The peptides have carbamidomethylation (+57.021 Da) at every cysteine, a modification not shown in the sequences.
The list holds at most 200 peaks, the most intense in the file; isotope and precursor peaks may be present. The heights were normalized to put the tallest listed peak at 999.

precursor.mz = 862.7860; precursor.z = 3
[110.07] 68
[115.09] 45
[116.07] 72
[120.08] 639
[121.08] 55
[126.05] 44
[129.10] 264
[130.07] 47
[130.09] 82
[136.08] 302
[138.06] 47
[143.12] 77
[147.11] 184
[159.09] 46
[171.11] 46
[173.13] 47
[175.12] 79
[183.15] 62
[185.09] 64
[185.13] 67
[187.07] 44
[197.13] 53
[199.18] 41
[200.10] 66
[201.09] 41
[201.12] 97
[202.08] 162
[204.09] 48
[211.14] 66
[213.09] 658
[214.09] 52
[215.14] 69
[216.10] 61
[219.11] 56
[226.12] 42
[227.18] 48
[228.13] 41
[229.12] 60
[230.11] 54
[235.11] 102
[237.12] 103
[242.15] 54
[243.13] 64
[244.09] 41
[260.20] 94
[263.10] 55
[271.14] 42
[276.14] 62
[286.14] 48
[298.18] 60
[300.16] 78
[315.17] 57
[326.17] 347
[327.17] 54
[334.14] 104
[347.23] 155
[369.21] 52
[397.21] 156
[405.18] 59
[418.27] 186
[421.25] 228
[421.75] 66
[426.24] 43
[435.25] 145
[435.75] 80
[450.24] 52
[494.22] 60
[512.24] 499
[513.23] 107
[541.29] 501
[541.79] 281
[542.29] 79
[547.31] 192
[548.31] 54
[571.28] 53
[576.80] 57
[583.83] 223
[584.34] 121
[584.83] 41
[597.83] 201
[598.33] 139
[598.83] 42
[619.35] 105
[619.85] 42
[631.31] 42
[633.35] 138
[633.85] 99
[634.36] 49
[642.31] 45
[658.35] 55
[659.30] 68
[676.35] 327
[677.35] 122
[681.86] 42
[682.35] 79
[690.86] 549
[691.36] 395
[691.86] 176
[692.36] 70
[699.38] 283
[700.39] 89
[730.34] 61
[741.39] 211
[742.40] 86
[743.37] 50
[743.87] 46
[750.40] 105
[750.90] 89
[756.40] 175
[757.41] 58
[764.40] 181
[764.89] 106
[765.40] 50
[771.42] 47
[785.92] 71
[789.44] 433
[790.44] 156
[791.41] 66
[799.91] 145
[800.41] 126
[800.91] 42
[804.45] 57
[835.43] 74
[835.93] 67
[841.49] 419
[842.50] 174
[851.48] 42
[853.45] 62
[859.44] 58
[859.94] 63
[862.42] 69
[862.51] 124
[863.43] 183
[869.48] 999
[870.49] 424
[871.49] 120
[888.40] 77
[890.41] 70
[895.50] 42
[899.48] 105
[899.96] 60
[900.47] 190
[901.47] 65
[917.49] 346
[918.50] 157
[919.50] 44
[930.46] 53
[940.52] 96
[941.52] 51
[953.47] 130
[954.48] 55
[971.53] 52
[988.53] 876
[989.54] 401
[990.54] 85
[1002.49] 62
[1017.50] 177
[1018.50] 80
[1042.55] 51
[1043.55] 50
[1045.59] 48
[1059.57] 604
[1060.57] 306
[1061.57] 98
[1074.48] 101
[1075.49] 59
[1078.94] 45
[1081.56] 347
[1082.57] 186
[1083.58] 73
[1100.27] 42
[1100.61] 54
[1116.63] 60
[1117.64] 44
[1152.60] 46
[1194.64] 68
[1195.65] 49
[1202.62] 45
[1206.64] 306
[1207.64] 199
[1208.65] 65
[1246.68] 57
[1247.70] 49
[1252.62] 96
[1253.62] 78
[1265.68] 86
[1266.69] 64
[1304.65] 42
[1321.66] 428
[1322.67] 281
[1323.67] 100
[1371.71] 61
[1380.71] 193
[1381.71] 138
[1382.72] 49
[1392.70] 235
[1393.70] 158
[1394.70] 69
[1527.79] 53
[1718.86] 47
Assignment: KRGELDGLPDLADFAAQLEEASLK
Certainty: 99%
Modifications: none
Chemical formula: C113H184N30O39
Cleavages seen: 17 of 23
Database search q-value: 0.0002
Observed mass: 2585.336 Da
Order taken from the database: K1-D6, P9-D10
Peak assignments: 147.11 -> y1; 260.20 -> y2; 347.23 -> y3; 418.27 -> y4; 547.31 -> y5; 676.35 -> y6; 789.44 -> y7; 917.49 -> y8; 988.53 -> y9; 1059.57 -> y10; 1206.64 -> y11; 1321.66 -> y12; 1392.70 -> y13; 859.44 -> y16^2; 699.38 -> b6; 756.40 -> b7; 869.48 -> b8; 435.25 -> b8^2; 1081.56 -> b10; 541.29 -> b10^2; 1194.64 -> b11; 597.83 -> b11^2; 1265.68 -> b12; 633.35 -> b12^2; 1380.71 -> b13; 690.86 -> b13^2; 1527.79 -> b14; 764.40 -> b14^2; 799.91 -> b15^2; 835.43 -> b16^2; 129.10 -> y1-H2O; 130.09 -> y1-NH3; 201.12 -> y4-NH3^2; 771.42 -> y7-H2O; 900.47 -> y8-NH3; 450.24 -> y8-H2O^2; 1042.55 -> y10-NH3; 1304.65 -> y12-NH3; 851.48 -> b8-H2O; 426.24 -> b8-H2O^2; 681.86 -> b13-H2O^2; 841.49 -> a8; 143.12 -> internal-GL-CO; 171.11 -> internal-GL; 183.15 -> internal-LP-CO; 185.09 -> internal-PD-CO; 185.13 -> internal-LA; 187.07 -> internal-GE; 200.10 -> internal-AQ; 201.09 -> internal-EA; 211.14 -> internal-LP; 213.09 -> internal-PD; 215.14 -> internal-EL-CO; 219.11 -> internal-FA; 229.12 -> internal-LD; 235.11 -> internal-DF-CO; 242.15 -> internal-QL; 243.13 -> internal-EL; 263.10 -> internal-DF; 271.14 -> internal-AAQ; 286.14 -> internal-LDG; 300.16 -> internal-GEL; 326.17 -> internal-LPD; 334.14 -> internal-ADF; 397.21 -> internal-PDLA; 405.18 -> internal-ADFA; 512.24 -> internal-PDLAD; 659.30 -> internal-PDLADF; 120.08 -> imm(F); 121.08 -> imm(F) iso1; 214.09 -> internal-PD iso1; 327.17 -> internal-LPD iso1; 435.75 -> b8^2 iso1; 513.23 -> internal-PDLAD iso1; 541.79 -> b10^2 iso1; 542.29 -> b10^2 iso2; 548.31 -> y5 iso1; 598.33 -> b11^2 iso1; 598.83 -> b11^2 iso2; 633.85 -> b12^2 iso1; 677.35 -> y6 iso1; 691.36 -> b13^2 iso1; 691.86 -> b13^2 iso2; 692.36 -> b13^2 iso3; 700.39 -> b6 iso1; 757.41 -> b7 iso1; 764.89 -> b14^2 iso1; 765.40 -> b14^2 iso2; 790.44 -> y7 iso1; 800.41 -> b15^2 iso1; 800.91 -> b15^2 iso2; 835.93 -> b16^2 iso1; 842.50 -> a8 iso1; 859.94 -> y16^2 iso1; 870.49 -> b8 iso1; 871.49 -> b8 iso2; 901.47 -> y8-NH3 iso1; 918.50 -> y8 iso1; 919.50 -> y8 iso2; 989.54 -> y9 iso1; 990.54 -> y9 iso2; 1043.55 -> y10-NH3 iso1; 1060.57 -> y10 iso1; 1061.57 -> y10 iso2; 1082.57 -> b10 iso1; 1083.58 -> b10 iso2; 1195.65 -> b11 iso1; 1207.64 -> y11 iso1; 1208.65 -> y11 iso2; 1266.69 -> b12 iso1; 1322.67 -> y12 iso1; 1323.67 -> y12 iso2; 1381.71 -> b13 iso1; 1382.72 -> b13 iso2; 1393.70 -> y13 iso1; 1394.70 -> y13 iso2

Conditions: The digestion used trypsin. Measured on Orbitrap Exploris 480 (HCD).